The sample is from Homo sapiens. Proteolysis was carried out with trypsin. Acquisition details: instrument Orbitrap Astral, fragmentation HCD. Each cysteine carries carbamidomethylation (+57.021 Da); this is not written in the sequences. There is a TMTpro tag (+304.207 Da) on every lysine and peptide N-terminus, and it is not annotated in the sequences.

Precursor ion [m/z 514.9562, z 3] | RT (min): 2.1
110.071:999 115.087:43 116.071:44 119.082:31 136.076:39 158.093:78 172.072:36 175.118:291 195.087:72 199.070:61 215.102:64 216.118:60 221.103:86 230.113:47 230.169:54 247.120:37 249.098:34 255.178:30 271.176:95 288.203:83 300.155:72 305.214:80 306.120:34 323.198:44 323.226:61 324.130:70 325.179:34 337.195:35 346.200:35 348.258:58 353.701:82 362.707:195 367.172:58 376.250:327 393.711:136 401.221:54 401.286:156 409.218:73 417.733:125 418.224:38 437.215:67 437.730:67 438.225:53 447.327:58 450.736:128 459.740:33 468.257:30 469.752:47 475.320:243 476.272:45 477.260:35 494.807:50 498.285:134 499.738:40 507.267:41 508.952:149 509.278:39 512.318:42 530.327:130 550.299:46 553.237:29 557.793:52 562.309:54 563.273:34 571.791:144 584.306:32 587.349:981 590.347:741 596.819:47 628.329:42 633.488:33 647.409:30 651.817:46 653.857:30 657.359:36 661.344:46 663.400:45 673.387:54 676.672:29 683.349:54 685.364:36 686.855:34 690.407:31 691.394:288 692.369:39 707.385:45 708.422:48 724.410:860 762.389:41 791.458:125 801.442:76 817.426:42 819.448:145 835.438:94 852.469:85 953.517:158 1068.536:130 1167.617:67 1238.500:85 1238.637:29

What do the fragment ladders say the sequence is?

Given a precursor m/z of 514.9562 and a charge of 3+, the neutral mass equals 1541.847 Da.

For the y series, read from the C-terminus and start from water plus a proton (19.018):
y1 175.118: +156.100 = R
y2 288.203: +113.085 = L/I
y3 401.286: +113.083 = L/I
y4 530.327: +129.041 = E
y5 587.349: +57.022 = G
y6 724.410: +137.061 = H
y7 852.469: +128.059 = Q
y8 953.517: +101.048 = T
y9 1068.536: +115.019 = D
y10 1167.617: +99.081 = V
From the last y ion to the intact peptide (MH+): 375.24 = A with the terminal +304.21

Here is the b series, read from the N-terminus and starting from a proton (1.007):
b1 376.250: +375.243 = A with the terminal +304.21
b2 475.320: +99.070 = V
b3 590.347: +115.027 = D
b4 691.394: +101.047 = T
b5 819.448: +128.054 = Q

Peptide matched to the spectrum: AVDTQHGEILR, computed mass 1541.849 Da. Caveat: nothing in these steps tells L from I.

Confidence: near certain
Matched peaks:
175.118 y1
288.203 y2
401.286 y3
530.327 y4
587.349 y5
724.410 y6
362.707 y6^2
852.469 y7
953.517 y8
477.260 y8^2
1068.536 y9
1167.617 y10
584.306 y10^2
376.250 b1
475.320 b2
590.347 b3
691.394 b4
819.448 b5
507.267 b7^2
571.791 b8^2
628.329 b9^2
158.093 y1-17
271.176 y2-17
512.318 y4-18
707.385 y6-17
353.701 y6-18^2
835.438 y7-17
417.733 y7-18^2
418.224 y7-17^2
468.257 y8-18^2
673.387 b4-18
801.442 b5-18
469.752 b6-18^2
563.273 b8-17^2
1238.637 b9-17
348.258 a1
447.327 a2
663.400 a4
791.458 a5
508.952 prec-18^3
509.278 prec-17^3
195.087 internal HG
215.102 internal VD
230.113 internal TQ
300.155 internal GEI
306.120 internal HGE-18
324.130 internal HGE
367.172 internal TQH
437.215 internal HGEI
110.071 immonium H
305.214 cleaved tag